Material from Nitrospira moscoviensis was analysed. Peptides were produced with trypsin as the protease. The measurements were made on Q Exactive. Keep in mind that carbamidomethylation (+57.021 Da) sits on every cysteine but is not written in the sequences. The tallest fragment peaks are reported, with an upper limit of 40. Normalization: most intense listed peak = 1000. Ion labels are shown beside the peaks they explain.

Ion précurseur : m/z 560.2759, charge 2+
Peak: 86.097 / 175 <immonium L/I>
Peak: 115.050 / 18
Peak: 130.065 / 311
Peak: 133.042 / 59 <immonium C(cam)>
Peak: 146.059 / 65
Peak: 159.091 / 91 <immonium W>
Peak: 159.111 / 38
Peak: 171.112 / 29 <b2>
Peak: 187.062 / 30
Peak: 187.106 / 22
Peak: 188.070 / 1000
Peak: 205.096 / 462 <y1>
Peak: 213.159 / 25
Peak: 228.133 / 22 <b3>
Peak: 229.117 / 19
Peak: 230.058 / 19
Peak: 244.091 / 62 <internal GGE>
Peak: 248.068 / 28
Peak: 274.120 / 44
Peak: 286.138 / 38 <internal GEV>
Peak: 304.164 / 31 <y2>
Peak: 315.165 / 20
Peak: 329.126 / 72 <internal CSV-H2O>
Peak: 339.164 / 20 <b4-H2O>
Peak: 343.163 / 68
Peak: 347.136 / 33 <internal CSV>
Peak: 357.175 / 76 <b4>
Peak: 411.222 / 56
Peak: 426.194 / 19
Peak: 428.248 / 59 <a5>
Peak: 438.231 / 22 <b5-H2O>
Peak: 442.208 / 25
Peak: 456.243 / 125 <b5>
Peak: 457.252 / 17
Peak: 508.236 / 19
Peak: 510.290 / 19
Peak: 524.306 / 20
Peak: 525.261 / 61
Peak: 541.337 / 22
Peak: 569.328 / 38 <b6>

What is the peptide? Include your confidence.
LGGEVLCSVW
P(correct): 99%

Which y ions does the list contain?
y1 and y2.

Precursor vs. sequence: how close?
The calculated value is m/z 560.2788, and the resulting error is -5.2 ppm.